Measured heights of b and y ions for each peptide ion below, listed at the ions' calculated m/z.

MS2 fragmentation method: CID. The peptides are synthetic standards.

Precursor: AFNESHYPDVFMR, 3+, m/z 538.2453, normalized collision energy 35
[175.12, 1] (y1)
[219.11, 5] (b2)
[227.12, 1] (y3++)
[276.65, 1] (y4++)
[306.16, 1] (y2)
[333.16, 1] (b3)
[334.17, 1] (y5++)
[343.65, 1] (b6++)
[382.69, 3] (y6++)
[425.18, 1] (b7++)
[453.23, 5] (y3)
[462.20, 2] (b4)
[464.22, 1] (y7++)
[473.71, 1] (b8++)
[531.22, 1] (b9++)
[549.23, 1] (b5)
[552.30, 2] (y4)
[576.27, 11] (y9++)
[580.75, 2] (b10++)
[640.79, 9] (y10++)
[654.29, 1] (b11++)
[667.32, 2] (y5)
[686.29, 1] (b6)
[697.81, 100] (y11++)
[719.81, 1] (b12++)
[764.38, 3] (y6)
[771.35, 4] (y12++)
[849.35, 2] (b7)
[927.44, 1] (y7)
[946.41, 1] (b8)
[1061.43, 1] (b9)
[1064.50, 1] (y8)
[1151.53, 1] (y9)
[1160.50, 1] (b10)
[1307.57, 1] (b11)

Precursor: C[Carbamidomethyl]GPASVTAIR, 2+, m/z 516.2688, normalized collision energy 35
[175.12, 6] (y1)
[218.06, 16] (b2)
[280.18, 1] (y5++)
[288.20, 7] (y2)
[315.11, 8] (b3)
[359.22, 14] (y7++)
[359.24, 14] (y3)
[386.15, 15] (b4)
[407.74, 100] (y8++)
[436.25, 4] (y9++)
[460.29, 39] (y4)
[473.18, 9] (b5)
[559.36, 36] (y5)
[572.25, 5] (b6)
[646.39, 50] (y6)
[673.30, 3] (b7)
[717.43, 9] (y7)
[744.33, 2] (b8)
[814.48, 60] (y8)
[857.42, 6] (b9)
[871.50, 4] (y9)

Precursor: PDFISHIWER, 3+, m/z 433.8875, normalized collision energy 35
[175.12, 5] (y1)
[213.09, 18] (b2)
[245.62, 1] (y3++)
[302.17, 13] (y4++)
[304.16, 5] (y2)
[349.17, 40] (b6++)
[360.16, 7] (b3)
[370.70, 10] (y5++)
[405.71, 16] (b7++)
[414.21, 16] (y6++)
[470.75, 19] (y7++)
[473.24, 2] (b4)
[490.24, 59] (y3)
[498.75, 2] (b8++)
[544.29, 66] (y8++)
[560.27, 4] (b5)
[563.27, 5] (b9++)
[601.80, 100] (y9++)
[603.32, 36] (y4)
[697.33, 21] (b6)
[740.38, 3] (y5)
[810.41, 1] (b7)
[827.42, 9] (y6)
[940.50, 1] (y7)
[996.49, 1] (b8)

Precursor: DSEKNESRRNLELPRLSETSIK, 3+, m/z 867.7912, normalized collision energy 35
[260.20, 2] (y2)
[289.16, 1] (y5++)
[332.11, 1] (b3)
[332.68, 1] (y6++)
[347.23, 3] (y3)
[352.15, 1] (b6++)
[389.22, 1] (y7++)
[448.28, 23] (y4)
[460.20, 3] (b4)
[467.27, 1] (y8++)
[515.80, 2] (y9++)
[551.77, 16] (b9++)
[572.34, 22] (y10++)
[574.25, 9] (b5)
[577.32, 4] (y5)
[608.79, 26] (b10++)
[636.86, 3] (y11++)
[664.35, 14] (y6)
[665.33, 33] (b11++)
[693.40, 5] (y12++)
[703.29, 20] (b6)
[729.85, 100] (b12++)
[750.43, 5] (y13++)
[777.44, 22] (y7)
[790.32, 11] (b7)
[828.48, 18] (y14++)
[834.92, 12] (b14++)
[906.53, 7] (y15++)
[912.97, 17] (b15++)
[933.54, 18] (y8)
[946.42, 20] (b8)
[950.04, 55] (y16++)
[969.51, 11] (b16++)
[1013.03, 7] (b17++)
[1014.56, 13] (y17++)
[1030.59, 23] (y9)
[1071.58, 10] (y18++)
[1077.55, 31] (b18++)
[1102.52, 8] (b9)
[1128.07, 15] (b19++)
[1135.63, 8] (y19++)
[1143.67, 45] (y10)
[1171.59, 16] (b20++)
[1216.57, 3] (b10)
[1228.13, 31] (b21++)
[1243.67, 2] (y21++)
[1272.72, 7] (y11)
[1329.65, 2] (b11)
[1385.80, 7] (y12)
[1458.69, 3] (b12)
[1499.84, 6] (y13)
[1571.78, 1] (b13)

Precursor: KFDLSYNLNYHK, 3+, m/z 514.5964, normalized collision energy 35
[147.11, 1] (y1)
[196.10, 1] (b3++)
[224.12, 1] (y3++)
[276.17, 2] (b2)
[281.14, 3] (y4++)
[284.17, 4] (y2)
[296.16, 1] (b5++)
[337.68, 9] (y5++)
[377.69, 2] (b6++)
[391.20, 5] (b3)
[394.71, 12] (y6++)
[434.71, 3] (b7++)
[447.24, 11] (y3)
[476.24, 11] (y7++)
[491.26, 3] (b8++)
[504.28, 5] (b4)
[519.75, 4] (y8++)
[548.28, 1] (b9++)
[561.28, 39] (y4)
[576.30, 22] (y9++)
[591.31, 15] (b5)
[629.81, 2] (b10++)
[633.81, 23] (y10++)
[674.36, 21] (y5)
[698.34, 12] (b11++)
[707.34, 100] (y11++)
[754.38, 14] (b6)
[788.40, 17] (y6)
[868.42, 14] (b7)
[951.47, 4] (y7)
[981.50, 2] (b8)
[1038.50, 4] (y8)
[1095.55, 1] (b9)
[1151.58, 1] (y9)
[1258.61, 1] (b10)
[1266.61, 1] (y10)

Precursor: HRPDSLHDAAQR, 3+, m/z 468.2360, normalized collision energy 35
[152.09, 1] (y2++)
[175.12, 6] (y1)
[223.13, 1] (y4++)
[253.63, 12] (b4++)
[294.17, 11] (b2)
[297.14, 3] (b5++)
[303.18, 3] (y2)
[349.17, 85] (y6++)
[353.69, 8] (b6++)
[374.21, 14] (y3)
[391.22, 3] (b3)
[405.71, 28] (y7++)
[422.21, 52] (b7++)
[445.25, 50] (y4)
[449.23, 40] (y8++)
[479.73, 48] (b8++)
[506.25, 45] (b4)
[515.25, 16] (b9++)
[550.77, 11] (b10++)
[555.27, 20] (y10++)
[560.28, 100] (y5)
[593.28, 6] (b5)
[614.79, 11] (b11++)
[633.32, 6] (y11++)
[697.34, 16] (y6)
[706.36, 56] (b6)
[810.42, 1] (y7)
[843.42, 1] (b7)
[897.45, 2] (y8)
[958.45, 1] (b8)
[1012.48, 1] (y9)
[1029.49, 1] (b9)
[1109.53, 1] (y10)

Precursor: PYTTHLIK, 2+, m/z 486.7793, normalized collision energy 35
[147.11, 4] (y1)
[255.67, 1] (y4++)
[260.20, 7] (y2)
[261.12, 23] (b2)
[300.64, 1] (b5++)
[306.20, 1] (y5++)
[357.18, 6] (b6++)
[362.17, 7] (b3)
[373.28, 5] (y3)
[413.73, 4] (b7++)
[438.25, 6] (y7++)
[463.22, 1] (b4)
[510.34, 5] (y4)
[600.28, 4] (b5)
[611.39, 13] (y5)
[712.44, 100] (y6)
[713.36, 51] (b6)
[826.45, 27] (b7)
[875.50, 20] (y7)